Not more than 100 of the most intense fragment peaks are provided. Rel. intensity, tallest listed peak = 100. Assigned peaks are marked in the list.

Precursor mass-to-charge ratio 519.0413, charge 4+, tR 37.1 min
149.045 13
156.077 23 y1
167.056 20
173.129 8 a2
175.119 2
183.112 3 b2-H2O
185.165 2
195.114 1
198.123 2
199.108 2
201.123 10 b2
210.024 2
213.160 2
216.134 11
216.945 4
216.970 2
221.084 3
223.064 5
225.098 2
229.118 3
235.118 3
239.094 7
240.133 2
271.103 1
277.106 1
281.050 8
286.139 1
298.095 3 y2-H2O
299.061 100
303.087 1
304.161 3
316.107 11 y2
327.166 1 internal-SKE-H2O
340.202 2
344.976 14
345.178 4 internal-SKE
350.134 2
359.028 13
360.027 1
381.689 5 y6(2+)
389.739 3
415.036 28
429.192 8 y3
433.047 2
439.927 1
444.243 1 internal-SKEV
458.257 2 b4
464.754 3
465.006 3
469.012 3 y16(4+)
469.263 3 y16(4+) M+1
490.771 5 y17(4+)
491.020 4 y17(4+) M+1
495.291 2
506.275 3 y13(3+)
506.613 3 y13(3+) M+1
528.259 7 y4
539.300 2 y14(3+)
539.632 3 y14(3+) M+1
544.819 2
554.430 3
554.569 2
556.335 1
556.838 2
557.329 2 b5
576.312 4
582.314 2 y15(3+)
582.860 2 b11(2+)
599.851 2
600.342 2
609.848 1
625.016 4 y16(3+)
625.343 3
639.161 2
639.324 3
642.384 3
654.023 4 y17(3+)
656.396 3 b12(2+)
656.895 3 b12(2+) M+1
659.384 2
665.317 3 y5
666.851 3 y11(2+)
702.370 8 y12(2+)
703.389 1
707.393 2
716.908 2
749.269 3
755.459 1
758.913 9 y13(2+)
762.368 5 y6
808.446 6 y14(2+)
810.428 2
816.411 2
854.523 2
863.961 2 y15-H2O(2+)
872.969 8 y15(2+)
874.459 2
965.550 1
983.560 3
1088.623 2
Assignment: ISKEVLAGRPLFPHVLC[Carbamidomethyl]H (high)
Chemical formula: C95H153N27O23S | Precursor error: +0.4 ppm | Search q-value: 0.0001 | Protein: Heterogeneous nuclear ribonucleoprotein U (HNRNPU, Q00839) | Location: 434-451 | Termini: one end was not made by the enzyme | Order taken from the database: G8-L11

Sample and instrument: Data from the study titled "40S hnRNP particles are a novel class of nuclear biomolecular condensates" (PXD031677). In terms of species, the sample is from Homo sapiens. For digestion, trypsin was used.